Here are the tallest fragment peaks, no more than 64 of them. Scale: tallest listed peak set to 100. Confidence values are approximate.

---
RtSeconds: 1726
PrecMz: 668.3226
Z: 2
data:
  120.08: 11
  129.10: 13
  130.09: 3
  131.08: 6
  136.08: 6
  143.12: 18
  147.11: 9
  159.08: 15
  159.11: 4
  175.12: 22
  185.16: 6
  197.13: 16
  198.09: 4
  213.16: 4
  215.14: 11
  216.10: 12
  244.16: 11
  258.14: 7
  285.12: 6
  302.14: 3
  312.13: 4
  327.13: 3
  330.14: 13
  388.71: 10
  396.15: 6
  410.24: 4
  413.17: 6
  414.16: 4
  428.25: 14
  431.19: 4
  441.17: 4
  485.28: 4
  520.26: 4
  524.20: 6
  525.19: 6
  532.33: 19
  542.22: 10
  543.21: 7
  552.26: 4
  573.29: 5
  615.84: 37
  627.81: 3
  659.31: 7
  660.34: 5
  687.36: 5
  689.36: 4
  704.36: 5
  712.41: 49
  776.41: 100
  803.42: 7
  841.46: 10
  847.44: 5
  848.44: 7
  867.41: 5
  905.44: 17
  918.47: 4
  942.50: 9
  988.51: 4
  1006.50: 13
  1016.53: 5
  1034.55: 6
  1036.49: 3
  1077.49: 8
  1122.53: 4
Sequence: TGGNTEPM(ox)PFIR [very high, 99%]
Mods: oxidation on M8
Molecular formula: C57H90N16O19S
Theoretical neutral mass: 1334.6289 Da
Explained intensity: 54%
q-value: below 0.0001
Protein: Branchpoint-bridging protein (sfa-1, G5EF97)
Taxon: Caenorhabditis elegans
Residues the ladder does not order: T1-G2, P7-M8, P9-I11
Fragment ions:
120.08  imm F
131.08  a2
159.08  b2
175.12  y1
198.09  b3-H2O
216.10  b3
302.14  a4
312.13  b4-H2O
330.14  b4
388.71  y6 2+
413.17  b5-H2O
414.16  b5-NH3
431.19  b5
532.33  y4
542.22  b6-H2O
552.26  y9-NH3 2+
659.31  prec-H2O 2+
712.41  y6-CH4SO
776.41  y6
841.46  y7-CH4SO
905.44  y7
942.50  y8-CH4SO
1006.50  y8

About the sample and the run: The biological source of the sample is Caenorhabditis elegans. Sample conditions: material: embryos; treatment: heat stress (26 °C); extract: GFP-Trap immunoprecipitation. Enzymatic digestion was performed using trypsin. The fragmentation method was HCD, and the measurements were made on Orbitrap Exploris 480.